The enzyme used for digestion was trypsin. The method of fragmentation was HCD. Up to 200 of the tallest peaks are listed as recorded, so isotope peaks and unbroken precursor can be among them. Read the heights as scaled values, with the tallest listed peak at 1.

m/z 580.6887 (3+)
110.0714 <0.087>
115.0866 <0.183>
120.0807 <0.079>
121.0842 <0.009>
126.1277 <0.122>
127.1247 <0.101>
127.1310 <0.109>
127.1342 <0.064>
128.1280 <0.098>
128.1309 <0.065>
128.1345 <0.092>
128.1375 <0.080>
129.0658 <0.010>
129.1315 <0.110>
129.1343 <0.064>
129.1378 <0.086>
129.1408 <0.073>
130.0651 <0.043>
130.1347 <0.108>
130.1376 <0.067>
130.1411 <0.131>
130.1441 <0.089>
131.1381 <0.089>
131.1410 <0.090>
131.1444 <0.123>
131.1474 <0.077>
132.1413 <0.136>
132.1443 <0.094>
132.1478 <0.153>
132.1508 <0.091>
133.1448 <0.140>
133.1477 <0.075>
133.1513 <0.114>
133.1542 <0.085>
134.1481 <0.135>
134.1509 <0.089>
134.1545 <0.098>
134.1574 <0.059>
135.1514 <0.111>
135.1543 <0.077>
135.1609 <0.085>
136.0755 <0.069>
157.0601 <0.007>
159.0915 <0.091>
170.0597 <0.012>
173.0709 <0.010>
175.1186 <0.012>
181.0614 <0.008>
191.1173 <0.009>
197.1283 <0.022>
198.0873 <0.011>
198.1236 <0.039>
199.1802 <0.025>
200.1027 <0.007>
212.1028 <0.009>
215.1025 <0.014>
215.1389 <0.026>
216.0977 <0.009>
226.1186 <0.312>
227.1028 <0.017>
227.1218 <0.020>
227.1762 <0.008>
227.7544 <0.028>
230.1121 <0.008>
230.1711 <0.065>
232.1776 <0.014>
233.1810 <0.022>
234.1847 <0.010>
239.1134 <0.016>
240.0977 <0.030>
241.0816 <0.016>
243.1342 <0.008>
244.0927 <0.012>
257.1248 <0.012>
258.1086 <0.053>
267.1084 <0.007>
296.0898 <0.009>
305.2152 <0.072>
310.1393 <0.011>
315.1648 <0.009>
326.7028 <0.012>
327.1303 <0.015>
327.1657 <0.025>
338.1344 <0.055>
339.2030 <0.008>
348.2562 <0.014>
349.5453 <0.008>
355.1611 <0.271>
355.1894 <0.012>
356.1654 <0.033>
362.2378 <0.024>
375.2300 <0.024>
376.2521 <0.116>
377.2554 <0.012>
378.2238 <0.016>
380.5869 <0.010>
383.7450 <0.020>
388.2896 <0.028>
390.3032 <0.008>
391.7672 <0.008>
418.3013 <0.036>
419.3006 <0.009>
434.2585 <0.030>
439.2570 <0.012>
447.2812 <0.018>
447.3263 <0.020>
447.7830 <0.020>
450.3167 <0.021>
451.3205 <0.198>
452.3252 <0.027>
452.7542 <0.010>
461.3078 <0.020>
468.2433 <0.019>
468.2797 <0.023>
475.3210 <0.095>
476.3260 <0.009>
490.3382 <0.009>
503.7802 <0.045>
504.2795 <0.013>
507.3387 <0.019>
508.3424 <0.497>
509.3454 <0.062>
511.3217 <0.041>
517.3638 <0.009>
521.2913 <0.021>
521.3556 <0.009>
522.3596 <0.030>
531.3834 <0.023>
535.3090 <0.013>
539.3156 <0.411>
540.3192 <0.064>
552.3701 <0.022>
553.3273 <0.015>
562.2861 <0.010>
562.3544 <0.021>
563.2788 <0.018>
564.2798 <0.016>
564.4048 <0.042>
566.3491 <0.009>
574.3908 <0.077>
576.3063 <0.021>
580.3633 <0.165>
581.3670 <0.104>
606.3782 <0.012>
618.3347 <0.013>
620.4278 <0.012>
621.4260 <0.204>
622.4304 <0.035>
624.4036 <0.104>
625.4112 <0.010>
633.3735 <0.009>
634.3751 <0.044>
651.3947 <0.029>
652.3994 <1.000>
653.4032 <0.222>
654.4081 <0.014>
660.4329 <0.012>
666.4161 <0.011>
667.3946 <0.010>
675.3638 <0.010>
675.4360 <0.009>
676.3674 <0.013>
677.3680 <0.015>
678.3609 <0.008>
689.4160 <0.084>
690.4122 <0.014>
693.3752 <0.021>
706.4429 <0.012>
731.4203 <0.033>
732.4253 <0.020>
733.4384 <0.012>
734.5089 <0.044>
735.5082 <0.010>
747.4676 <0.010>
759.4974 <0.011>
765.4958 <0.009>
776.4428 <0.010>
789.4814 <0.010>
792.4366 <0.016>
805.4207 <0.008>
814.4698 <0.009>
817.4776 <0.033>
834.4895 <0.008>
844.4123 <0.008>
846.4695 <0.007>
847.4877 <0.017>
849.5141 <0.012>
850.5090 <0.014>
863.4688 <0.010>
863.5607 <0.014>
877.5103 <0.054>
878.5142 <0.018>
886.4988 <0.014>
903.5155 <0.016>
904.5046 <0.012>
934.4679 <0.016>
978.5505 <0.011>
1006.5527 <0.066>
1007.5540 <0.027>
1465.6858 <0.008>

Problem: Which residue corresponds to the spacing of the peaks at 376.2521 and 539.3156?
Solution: A gap of 163.0635 fits tyrosine (Y), residue mass 163.0633.

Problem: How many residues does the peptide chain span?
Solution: Peptide length = 10 residues.

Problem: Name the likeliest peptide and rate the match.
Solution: (tmtpro)-AYLPQELLGK(tmtpro)
Certainty: 99%
Other contenders: -

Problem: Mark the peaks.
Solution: reporter ion 126.13; reporter ion 127.12; reporter ion 127.13; reporter ion 127.13; reporter ion 128.13; reporter ion 128.13; reporter ion 128.13; reporter ion 128.14; reporter ion 129.13; reporter ion 129.13; reporter ion 129.14; reporter ion 129.14; reporter ion 130.13; reporter ion 130.14; reporter ion 130.14; reporter ion 130.14; reporter ion 131.14; reporter ion 131.14; reporter ion 131.14; reporter ion 131.15; reporter ion 132.14; reporter ion 132.14; reporter ion 132.15; reporter ion 132.15; reporter ion 133.14; reporter ion 133.15; reporter ion 133.15; reporter ion 133.15; reporter ion 134.15; reporter ion 134.15; reporter ion 134.15; reporter ion 134.16; reporter ion 135.15; reporter ion 135.15; reporter ion 135.16; imm(Y) 136.08; internal PQ-28 198.12; internal LL-28 199.18; internal EL-28 215.14; internal PQ 226.12; internal PQ 13C 227.12; internal LL 227.18; internal QE-28 230.11; internal QE-18 240.10; internal EL 243.13; internal QE 258.11; tag ion 305.22; internal LPQ 339.20; a1 348.26; internal PQE 355.16; internal PQE 13C 356.17; b1 376.25; b1 13C 377.26; y1 451.32; y1 13C 452.33; internal LPQE 468.24; y2 508.34; y2 13C 509.35; a2 511.32; b2 539.32; b2 13C 540.32; y3 621.43; y3 13C 622.43; a3 624.40; a3 13C 625.41; b3 652.40; b3 13C 653.40; b3 13C2 654.41; y4 734.51; y4 13C 735.51; a5 849.51; y5 863.56; b5 877.51; b5 13C 878.51; b6 1006.55; b6 13C 1007.55

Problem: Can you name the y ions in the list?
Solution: y1, y2, y3, y4 and y5.

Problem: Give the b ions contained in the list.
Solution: b1, b2, b3, b5 and b6.

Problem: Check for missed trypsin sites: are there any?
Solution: No, none.